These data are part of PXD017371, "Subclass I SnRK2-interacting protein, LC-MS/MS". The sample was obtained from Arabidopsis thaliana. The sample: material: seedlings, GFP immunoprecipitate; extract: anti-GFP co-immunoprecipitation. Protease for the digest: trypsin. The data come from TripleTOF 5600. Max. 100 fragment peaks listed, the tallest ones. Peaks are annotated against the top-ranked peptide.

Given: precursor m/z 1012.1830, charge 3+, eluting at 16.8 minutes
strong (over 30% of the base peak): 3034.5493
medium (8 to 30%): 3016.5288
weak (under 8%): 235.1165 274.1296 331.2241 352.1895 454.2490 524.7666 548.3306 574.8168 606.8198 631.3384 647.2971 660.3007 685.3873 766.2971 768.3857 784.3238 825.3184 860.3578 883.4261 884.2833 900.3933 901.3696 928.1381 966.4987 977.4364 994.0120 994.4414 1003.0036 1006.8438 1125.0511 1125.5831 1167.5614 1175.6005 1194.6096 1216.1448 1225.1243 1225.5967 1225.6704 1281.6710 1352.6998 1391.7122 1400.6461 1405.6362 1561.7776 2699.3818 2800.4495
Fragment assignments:
- 331.2241: y2+ +RR
- 524.7666: y9++
- 1125.0511: y21++
- 1175.6005: y22++ +T
- 1225.1243: y23++ +V
- 1281.6710: y24++ +L
- 2699.3818: y25+ +H
- 2800.4495: y26+ +T
- 966.4987: y27+++ +P
- 235.1165: b2+ +HP
- 685.3873: b6+
- 606.8198: b11++
- 994.0120: b19++
- 1405.6362: y13-NH3+
- 1561.7776: y15-NH3+
- 1216.1448: y23-H2O++
- 1391.7122: y26-H2O++
- 1194.6096: b11-H2O+
- 3034.5493: prec+
Proposed peptides:
#1 HPTHLVTPSEILMGVSSAEASITTEDRR (0.90)
Mods: none | Formula: C128H212N38O45S | Mass error: +2.7 ppm | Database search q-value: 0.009 | Residues the ladder does not order: P8-I11, L12-E19, A20-D26